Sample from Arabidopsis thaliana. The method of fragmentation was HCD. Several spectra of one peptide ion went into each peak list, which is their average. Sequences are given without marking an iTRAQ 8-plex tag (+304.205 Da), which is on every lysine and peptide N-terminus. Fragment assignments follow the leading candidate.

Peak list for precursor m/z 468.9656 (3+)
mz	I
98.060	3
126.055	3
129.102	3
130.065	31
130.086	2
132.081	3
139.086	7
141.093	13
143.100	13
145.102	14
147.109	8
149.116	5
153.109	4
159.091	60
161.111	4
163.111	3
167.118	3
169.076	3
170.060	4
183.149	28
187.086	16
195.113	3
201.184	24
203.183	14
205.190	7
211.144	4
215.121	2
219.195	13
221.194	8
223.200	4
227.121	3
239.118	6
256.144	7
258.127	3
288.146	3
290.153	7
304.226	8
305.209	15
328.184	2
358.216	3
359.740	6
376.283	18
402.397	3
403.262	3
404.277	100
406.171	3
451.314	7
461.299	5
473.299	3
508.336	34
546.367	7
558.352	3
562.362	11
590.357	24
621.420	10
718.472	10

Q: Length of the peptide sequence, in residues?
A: Length: 7 residues.

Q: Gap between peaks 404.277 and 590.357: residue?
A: That is a gap of 186.080, so it matches tryptophan (W) (residue mass 186.079).

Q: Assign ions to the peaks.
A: {"y1+ +K": 451.314, "y2+ +G": 508.336, "y3+ +I": 621.420, "y4+ +P": 718.472, "y4++": 359.740, "b1+ +V": 404.277, "b2+ +W": 590.357, "a1+": 376.283, "a2+": 562.362, "PP-CO internal": 167.118, "PI-CO internal": 183.149, "PP internal": 195.113, "PI internal": 211.144, "Imm-W": 159.091, "tag ion": 305.209}

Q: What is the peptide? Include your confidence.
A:
#1 VWPPIGK: 0.99

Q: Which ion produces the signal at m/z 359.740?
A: The identity of the m/z 359.740 peak is y4++: the last 4 residues (PIGK), charge 2+.

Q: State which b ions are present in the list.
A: b1 and b2.

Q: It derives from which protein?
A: Ribulose bisphosphate carboxylase small subunit 2B, chloroplastic (RBCS-2B, P10797), residues 58 to 64; the same sequence is also encoded elsewhere (other genes: 3).